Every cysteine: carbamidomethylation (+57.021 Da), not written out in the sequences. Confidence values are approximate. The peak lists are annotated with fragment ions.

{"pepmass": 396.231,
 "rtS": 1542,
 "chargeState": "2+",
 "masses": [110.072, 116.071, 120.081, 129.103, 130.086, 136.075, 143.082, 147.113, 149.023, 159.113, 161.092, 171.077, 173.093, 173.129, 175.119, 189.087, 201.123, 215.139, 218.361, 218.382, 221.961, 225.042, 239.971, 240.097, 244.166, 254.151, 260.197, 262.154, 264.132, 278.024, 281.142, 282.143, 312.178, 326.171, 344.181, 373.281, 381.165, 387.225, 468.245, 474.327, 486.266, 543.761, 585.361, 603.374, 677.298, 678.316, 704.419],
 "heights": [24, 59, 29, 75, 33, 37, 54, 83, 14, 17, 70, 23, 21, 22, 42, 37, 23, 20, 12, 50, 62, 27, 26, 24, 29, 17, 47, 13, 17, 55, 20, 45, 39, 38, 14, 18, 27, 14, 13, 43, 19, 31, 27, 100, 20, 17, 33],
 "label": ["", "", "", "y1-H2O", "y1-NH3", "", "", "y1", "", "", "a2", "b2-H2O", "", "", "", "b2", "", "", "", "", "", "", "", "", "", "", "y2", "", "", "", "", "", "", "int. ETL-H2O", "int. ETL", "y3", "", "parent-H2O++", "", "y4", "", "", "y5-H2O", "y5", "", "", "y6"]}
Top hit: STETLLK
Posterior probability: 0.99
Bonds covered: 6 of 6 | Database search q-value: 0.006 | Neutral mass: 790.447 Da | Order taken from the database: none

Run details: Proteins were digested with trypsin. The peptide ions were fragmented by HCD; the mass spectrometer was Q Exactive.